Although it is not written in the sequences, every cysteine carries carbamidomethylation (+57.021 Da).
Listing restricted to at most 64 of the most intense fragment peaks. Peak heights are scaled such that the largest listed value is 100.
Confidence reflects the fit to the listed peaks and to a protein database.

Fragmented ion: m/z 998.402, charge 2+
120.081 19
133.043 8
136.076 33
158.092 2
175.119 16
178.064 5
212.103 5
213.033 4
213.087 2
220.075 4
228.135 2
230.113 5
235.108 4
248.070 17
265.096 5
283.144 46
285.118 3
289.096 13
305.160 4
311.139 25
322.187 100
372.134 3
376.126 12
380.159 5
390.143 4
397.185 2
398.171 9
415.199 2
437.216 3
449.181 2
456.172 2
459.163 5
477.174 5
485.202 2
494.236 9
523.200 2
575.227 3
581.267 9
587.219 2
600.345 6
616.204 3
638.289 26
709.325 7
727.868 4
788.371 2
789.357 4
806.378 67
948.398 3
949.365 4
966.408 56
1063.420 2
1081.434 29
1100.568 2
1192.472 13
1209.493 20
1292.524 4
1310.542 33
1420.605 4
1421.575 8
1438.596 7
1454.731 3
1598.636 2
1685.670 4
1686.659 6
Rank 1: YFSCQTQDCPAGSGDFR - 99%
Formula: C83H118N24O30S2; Monoisotopic mass: 1994.7887 Da; Explained intensity: 90%; Bonds covered: 15 of 16; Residues whose order the peaks leave open: Y1-F2
Assignments: 175.119 [y1 +R], 322.187 [y2 +F], 437.216 [y3 +D], 494.236 [y4 +G], 581.267 [y5 +S], 638.289 [y6 +G], 709.325 [y7 +A], 806.378 [y8 +P], 966.408 [y9 +C], 1081.434 [y10 +D], 1209.493 [y11 +Q], 1310.542 [y12 +T], 1438.596 [y13 +Q], 1598.636 [y14 +C], 1685.670 [y15 +S], 311.139 [b2 +YF], 398.171 [b3 +S], 158.092 [y1-NH3], 305.160 [y2-NH3], 788.371 [y8-H2O], 789.357 [y8-NH3], 948.398 [y9-H2O], 1063.420 [y10-H2O], 1192.472 [y11-NH3], 1292.524 [y12-H2O], 1421.575 [y13-NH3], 380.159 [b3-H2O], 283.144 [a2], 212.103 [QT-H2O internal], 220.075 [SC-CO internal], 230.113 [QT internal], 235.108 [FS internal], 248.070 [SC internal], 289.096 [CQ internal], 372.134 [CQT-H2O internal], 376.126 [SCQ internal], 390.143 [CQT internal], 477.174 [SCQT internal], 485.202 [PAGSGD internal], 523.200 [FSCQ internal], 120.081 [F immonium], 133.043 [C(cam) immonium], 136.076 [Y immonium]

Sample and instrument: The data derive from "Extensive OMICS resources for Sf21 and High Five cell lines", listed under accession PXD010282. The study covers Spodoptera frugiperda and Trichoplusia ni. Sample details: strain: Sf21; material: cells; extract: tryptic peptides, high pH reversed-phase prefractionated; method: MaxQuant Andromeda peak list, HCD FTMS. Proteolysis was carried out with trypsin. Where isotope peaks gave a fragment's charge, it was converted to its singly charged m/z.